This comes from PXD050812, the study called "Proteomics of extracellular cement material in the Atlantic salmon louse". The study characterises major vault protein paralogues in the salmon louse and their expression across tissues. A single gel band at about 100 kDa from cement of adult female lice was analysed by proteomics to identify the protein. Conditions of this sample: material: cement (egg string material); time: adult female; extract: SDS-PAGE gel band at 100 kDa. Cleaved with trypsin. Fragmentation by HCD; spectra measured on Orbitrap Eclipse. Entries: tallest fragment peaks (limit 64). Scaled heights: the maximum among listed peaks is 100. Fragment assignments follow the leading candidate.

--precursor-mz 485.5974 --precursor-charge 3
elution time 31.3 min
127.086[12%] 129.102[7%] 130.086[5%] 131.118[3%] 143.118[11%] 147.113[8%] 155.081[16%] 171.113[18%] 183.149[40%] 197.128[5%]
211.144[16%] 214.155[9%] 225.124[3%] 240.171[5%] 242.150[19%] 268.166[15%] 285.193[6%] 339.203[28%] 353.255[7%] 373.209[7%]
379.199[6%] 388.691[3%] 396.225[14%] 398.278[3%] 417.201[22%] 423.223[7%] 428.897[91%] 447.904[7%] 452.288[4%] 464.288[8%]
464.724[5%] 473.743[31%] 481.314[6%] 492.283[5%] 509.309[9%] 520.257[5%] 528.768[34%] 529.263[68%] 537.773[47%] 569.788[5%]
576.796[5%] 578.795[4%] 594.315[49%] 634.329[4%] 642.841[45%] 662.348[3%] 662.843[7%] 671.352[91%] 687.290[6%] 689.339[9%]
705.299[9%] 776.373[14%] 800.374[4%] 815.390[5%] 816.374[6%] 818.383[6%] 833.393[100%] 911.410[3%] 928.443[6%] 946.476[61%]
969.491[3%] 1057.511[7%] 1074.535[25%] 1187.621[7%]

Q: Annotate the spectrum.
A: 147.11: y1 | 373.21: y3 | 689.34: y5 | 776.37: y6 | 388.69: y6^2+ | 833.39: y7 | 417.20: y7^2+ | 946.48: y8 | 473.74: y8^2+ | 1074.54: y9 | 537.77: y9^2+ | 1187.62: y10 | 594.32: y10^2+ | 642.84: y11^2+ | 428.90: y11^3+ | 671.35: y12^2+ | 447.90: y12^3+ | 171.11: b2 | 268.17: b3 | 509.31: b5 | 129.10: y1-H2O | 130.09: y1-NH3 | 815.39: y7-H2O | 816.37: y7-NH3 | 1057.51: y9-NH3 | 528.77: y9-H2O^2+ | 529.26: y9-NH3^2+ | 634.33: y11-NH3^2+ | 662.35: y12-H2O^2+ | 662.84: y12-NH3^2+ | 492.28: b5-NH3 | 143.12: a2 | 240.17: a3 | 481.31: a5 | 127.09: int GP-CO | 155.08: int GP | 183.15: int PL-CO | 211.14: int PL | 214.16: int LQ-CO | 242.15: int LQ | 339.20: int PLQ | 396.23: int GPLQ | 452.29: int PLQI

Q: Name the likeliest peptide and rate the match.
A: {"LGPLQIGSC[+57.0215]RPEK": 0.99}